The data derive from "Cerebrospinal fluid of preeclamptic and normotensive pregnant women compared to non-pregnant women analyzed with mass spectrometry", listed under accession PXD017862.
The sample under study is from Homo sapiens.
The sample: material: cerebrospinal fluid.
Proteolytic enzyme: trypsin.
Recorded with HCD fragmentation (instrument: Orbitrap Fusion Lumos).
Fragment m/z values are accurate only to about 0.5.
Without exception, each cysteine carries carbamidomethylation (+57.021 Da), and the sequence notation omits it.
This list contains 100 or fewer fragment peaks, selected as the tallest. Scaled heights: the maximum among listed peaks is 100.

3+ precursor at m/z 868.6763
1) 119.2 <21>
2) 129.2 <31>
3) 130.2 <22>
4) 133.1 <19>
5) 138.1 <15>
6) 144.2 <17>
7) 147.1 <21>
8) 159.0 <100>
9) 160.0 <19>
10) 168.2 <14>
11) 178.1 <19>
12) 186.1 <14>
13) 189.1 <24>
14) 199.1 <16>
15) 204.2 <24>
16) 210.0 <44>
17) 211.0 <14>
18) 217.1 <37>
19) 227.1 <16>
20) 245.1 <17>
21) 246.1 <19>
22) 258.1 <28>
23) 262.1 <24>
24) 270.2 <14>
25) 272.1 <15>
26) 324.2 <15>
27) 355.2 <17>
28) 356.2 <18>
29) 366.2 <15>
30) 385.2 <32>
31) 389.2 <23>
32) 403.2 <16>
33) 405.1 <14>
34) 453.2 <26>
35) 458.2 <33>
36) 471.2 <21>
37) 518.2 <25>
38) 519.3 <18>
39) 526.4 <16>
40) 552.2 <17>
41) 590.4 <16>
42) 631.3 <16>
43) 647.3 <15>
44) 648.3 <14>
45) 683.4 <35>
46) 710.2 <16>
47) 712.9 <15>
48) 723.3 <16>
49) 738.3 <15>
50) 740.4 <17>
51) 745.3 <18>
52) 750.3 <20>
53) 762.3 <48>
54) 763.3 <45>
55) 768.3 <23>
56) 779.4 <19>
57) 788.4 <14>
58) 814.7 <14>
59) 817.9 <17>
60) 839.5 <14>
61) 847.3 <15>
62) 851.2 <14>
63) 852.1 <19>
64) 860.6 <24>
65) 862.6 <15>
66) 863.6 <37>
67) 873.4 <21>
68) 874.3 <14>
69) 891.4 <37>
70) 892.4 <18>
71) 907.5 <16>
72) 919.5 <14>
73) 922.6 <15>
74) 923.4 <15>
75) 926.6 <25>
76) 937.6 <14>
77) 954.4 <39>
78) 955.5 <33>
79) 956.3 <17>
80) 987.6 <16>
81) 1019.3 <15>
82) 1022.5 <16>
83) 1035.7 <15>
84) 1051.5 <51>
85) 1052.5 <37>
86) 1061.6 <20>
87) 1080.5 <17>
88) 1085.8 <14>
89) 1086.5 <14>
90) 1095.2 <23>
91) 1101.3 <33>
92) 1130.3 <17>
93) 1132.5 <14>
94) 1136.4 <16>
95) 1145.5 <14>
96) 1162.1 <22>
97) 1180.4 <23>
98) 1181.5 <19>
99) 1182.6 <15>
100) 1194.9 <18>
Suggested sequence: DTWVEHWPEEDECQ(+0.98)DEENQK
Match probability: 80%
Could also be: DTWVEHWPEEDECQDEENQ(+0.98)K (10%)
Same sequence; the site is what is uncertain.
Protein: Complement C3 (C3, P01024); Protein's organism: Homo sapiens
Peak annotations (top candidate): 129.2: y1-H2O | 147.1: y1 | 159.0: imm. W | 199.1: b2-H2O | 217.1: b2 | 258.1: y2-NH3 | 385.2: b3-H2O or b6 2+ | 389.2: y3 | 403.2: b3 | 518.2: y4 | 526.4: b8 2+ or y8 2+ | 631.3: b5 | 647.3: y5 | 712.9: y11 2+ or b11 2+ | 740.4: a6 | 745.3: y6-NH3 | 750.3: b6-H2O | 762.3: y6 | 768.3: b6 | 873.4: y7-H2O | 874.3: y7-H2O isotope | 891.4: y7 | 892.4: y7 isotope | 954.4: b7 | 987.6: y15 2+ | 1051.5: b8 or y8 | 1101.3: y17 2+ | 1180.4: y9 | 1181.5: y9 isotope